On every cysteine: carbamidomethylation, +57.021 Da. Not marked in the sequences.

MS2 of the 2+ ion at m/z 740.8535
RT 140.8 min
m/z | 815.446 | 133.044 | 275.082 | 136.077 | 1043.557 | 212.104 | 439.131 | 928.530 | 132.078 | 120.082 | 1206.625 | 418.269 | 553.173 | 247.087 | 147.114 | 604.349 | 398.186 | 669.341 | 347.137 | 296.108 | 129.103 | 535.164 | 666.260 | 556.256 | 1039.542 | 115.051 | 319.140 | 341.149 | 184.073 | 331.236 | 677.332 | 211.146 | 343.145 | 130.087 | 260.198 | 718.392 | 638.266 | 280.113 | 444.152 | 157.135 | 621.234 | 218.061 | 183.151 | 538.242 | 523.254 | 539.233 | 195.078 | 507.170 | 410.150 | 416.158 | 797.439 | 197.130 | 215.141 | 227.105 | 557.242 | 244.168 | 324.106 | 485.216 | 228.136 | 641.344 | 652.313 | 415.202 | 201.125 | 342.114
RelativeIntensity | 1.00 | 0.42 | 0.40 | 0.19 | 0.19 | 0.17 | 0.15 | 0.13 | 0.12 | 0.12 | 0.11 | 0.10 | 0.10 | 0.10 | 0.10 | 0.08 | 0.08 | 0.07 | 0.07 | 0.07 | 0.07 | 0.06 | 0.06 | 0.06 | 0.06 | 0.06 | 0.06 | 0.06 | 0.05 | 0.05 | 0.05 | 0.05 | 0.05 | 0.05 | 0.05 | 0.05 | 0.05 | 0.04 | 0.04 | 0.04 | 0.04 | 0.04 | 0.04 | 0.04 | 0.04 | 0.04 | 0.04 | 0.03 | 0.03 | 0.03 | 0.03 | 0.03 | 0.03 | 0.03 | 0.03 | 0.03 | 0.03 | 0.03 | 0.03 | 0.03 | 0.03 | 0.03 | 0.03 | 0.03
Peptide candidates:
1. GGCYDIPNWSALK: 99%
Theoretical neutral mass: 1479.6816 Da
Explained intensity: 75%
Cleavages seen: 11 of 12
Observed mass: 1479.692 Da
Order not shown by the fragments: none
Matched peaks: 115.051 [b(2)]; 129.103 [y(1)-H2O]; 130.087 [y(1)-NH3]; 133.044 [Imm-C(cam)]; 136.077 [Imm-Y]; 147.114 [y(1)]; 183.151 [int. IP-CO]; 211.146 [int. IP]; 212.104 [int. PN]; 218.061 [int. GC]; 247.087 [a(3)]; 260.198 [y(2)]; 275.082 [b(3)]; 296.108 [int. CY-CO]; 324.106 [int. CY]; 331.236 [y(3)]; 398.186 [int. PNW]; 418.269 [y(4)]; 439.131 [int. CYD]; 485.216 [int. PNWS]; 535.164 [b(5)-H2O]; 553.173 [b(5)]; 556.256 [int. PNWSA]; 604.349 [y(5)]; 638.266 [a(6)]; 666.260 [b(6)]; 669.341 [int. PNWSAL]; 718.392 [y(6)]; 797.439 [y(7)-H2O]; 815.446 [y(7)]; 928.530 [y(8)]; 1043.557 [y(9)]; 1206.625 [y(10)]

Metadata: Origin (species): Homo sapiens. Tandem mass spectra were obtained by HCD.